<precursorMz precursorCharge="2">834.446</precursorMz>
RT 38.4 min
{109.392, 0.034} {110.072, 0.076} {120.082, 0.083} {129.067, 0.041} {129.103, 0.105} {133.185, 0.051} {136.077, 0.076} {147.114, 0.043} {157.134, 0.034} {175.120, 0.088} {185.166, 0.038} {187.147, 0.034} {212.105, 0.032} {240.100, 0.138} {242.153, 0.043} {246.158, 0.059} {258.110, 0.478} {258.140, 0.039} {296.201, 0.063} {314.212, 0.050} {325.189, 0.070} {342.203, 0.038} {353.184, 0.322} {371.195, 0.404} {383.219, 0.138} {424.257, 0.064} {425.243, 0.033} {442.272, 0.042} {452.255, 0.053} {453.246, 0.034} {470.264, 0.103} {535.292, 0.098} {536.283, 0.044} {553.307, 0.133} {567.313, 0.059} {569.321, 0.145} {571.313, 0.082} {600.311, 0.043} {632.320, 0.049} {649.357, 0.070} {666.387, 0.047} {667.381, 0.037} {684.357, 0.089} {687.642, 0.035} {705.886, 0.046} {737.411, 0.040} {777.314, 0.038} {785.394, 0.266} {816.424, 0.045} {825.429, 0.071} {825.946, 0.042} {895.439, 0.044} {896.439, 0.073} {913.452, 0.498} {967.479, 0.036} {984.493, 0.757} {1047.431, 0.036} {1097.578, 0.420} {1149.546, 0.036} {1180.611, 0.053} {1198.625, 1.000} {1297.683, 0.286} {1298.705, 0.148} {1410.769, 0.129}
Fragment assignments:
y1 +R: 175.120
y2 +A: 246.158
y3 +H: 383.219
y5 +SV: 569.321
y6 +D: 684.357
y7 +T: 785.394
y8 +Q: 913.452
y9 +A: 984.493
y10 +L: 1097.578
y11 +T: 1198.625
y12 +V: 1297.683
y12(2+): 649.357
y13 +L: 1410.769
y13(2+): 705.886
b2 +EQ: 258.110
b3 +L: 371.195
b4 +V: 470.264
b5 +T: 571.313
y8-H2O: 895.439
y8-NH3: 896.439
y9-NH3: 967.479
y11-H2O: 1180.611
b2-H2O: 240.100
b3-H2O: 353.184
b4-H2O: 452.255
b5-H2O: 553.307
b6-H2O: 666.387
a4: 442.272
precursor-H2O(2+): 825.429
QL internal: 242.153
LVT-H2O internal: 296.201
LVT internal: 314.212
immonium H: 110.072
Match: EQLVTLAQTDSVHAR (99%)
Modifications: none
Explained intensity: 80%
Cleavages seen: 12 of 14
Source protein: Large ribosomal subunit protein bL17 (rplQ, A0A4P6HNR9)
Measured neutral mass: 1666.877 Da

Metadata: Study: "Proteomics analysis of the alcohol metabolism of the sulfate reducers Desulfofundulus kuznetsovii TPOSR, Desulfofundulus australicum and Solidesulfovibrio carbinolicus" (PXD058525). Recorded for this sample: material: cells; genotype: wild type; treatment: electron donor: methanol; dose: 20 mM; medium: sulfate basal medium with cobalt and vitamin B12; time: mid-exponential phase. The protease used was trypsin. Tandem mass spectra were obtained on Orbitrap Exploris 480 by means of HCD fragmentation.